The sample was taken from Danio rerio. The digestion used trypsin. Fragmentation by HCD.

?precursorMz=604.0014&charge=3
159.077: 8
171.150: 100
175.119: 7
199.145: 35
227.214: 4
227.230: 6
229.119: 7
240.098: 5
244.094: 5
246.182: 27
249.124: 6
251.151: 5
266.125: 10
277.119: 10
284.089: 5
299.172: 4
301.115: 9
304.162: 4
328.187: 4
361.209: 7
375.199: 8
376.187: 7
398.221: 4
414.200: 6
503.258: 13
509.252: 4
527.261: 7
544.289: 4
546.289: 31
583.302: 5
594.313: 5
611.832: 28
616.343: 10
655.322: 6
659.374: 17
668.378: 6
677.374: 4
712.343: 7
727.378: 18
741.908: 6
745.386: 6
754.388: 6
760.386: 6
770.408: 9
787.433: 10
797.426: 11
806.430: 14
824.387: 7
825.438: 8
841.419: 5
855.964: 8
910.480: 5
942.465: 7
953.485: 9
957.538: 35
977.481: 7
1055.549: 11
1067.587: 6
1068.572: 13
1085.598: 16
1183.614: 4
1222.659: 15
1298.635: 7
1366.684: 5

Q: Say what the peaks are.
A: 171.15 [a2] | 199.15 [b2] | 229.12 [internal-VE] | 244.09 [internal-QD] | 246.18 [y2] | 249.12 [internal-EF-CO] | 251.15 [internal-IH] | 266.13 [internal-HQ] | 277.12 [internal-EF] | 299.17 [internal-QGI] | 301.12 [internal-GQD] | 328.19 [b3] | 361.21 [y3] | 376.19 [internal-VEF] | 398.22 [internal-FIH] | 414.20 [internal-IGQD] | 527.26 [internal-EFIH] | 546.29 [y5] | 611.83 [y11^2] | 659.37 [y6] | 668.38 [y12^2] | 741.91 [y13^2] | 770.41 [y7-NH3] | 787.43 [y7] | 797.43 [y14-H2O^2] | 806.43 [y14^2] | 855.96 [y15^2] | 910.48 [b8] | 957.54 [y9] | 1067.59 [y10-H2O] | 1068.57 [y10-NH3] | 1085.60 [y10] | 1222.66 [y11]

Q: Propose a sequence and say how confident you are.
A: VVEFIHQGIQIGQDVK
Posterior probability: 99%
Competing matches: n/a